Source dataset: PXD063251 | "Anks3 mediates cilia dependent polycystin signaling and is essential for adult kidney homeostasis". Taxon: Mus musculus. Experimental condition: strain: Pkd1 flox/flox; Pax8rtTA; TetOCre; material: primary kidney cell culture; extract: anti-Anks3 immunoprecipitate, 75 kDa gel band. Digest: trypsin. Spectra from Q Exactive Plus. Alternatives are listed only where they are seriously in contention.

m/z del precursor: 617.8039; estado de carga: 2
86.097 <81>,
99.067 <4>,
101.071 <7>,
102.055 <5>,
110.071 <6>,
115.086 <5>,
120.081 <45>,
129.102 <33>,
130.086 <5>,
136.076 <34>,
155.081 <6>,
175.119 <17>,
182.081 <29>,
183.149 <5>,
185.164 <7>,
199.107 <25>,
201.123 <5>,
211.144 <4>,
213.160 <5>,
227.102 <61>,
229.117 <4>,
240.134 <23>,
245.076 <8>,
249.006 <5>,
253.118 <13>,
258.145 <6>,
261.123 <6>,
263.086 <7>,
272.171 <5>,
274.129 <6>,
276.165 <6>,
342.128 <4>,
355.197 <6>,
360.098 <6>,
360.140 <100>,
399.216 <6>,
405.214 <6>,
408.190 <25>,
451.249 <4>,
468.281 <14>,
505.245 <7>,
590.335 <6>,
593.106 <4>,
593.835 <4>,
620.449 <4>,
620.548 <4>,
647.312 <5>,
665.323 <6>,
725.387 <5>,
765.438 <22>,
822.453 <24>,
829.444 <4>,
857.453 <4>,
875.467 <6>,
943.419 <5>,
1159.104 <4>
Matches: {"EKPYFPIPED": 0.99}
Modified residues: none
Formula: C59H83N11O18
Calculated monoisotopic mass: 1233.5918 Da
Mass error: +1.2 ppm
Intensity explained: 62%
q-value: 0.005
From protein: Heterogeneous nuclear ribonucleoprotein U (Hnrnpu, Q8VEK3)
Taxon: Mus musculus
Precursor neutral mass: 1233.593 Da
Termini: one end was not made by the enzyme
Stretches of unproven order: E1-K2, Y4-F5, P6-I7, E9-D10
Peak assignments:
m/z 86.097: imm(L/I)
m/z 102.055: a1
m/z 120.081: imm(F)
m/z 136.076: imm(Y)
m/z 183.149: int(PI-28)
m/z 199.107: int(PE-28)
m/z 211.144: int(PI)
m/z 227.102: int(PE)
m/z 240.134: b2-18
m/z 245.076: y2-18
m/z 258.145: b2
m/z 261.123: int(PY)
m/z 263.086: y2
m/z 342.128: y3-18
m/z 355.197: b3
m/z 360.140: y3
m/z 408.190: int(PYF)
m/z 505.245: int(PYFP)
m/z 647.312: b5-18
m/z 665.323: b5
m/z 857.453: b7-18
m/z 875.467: b7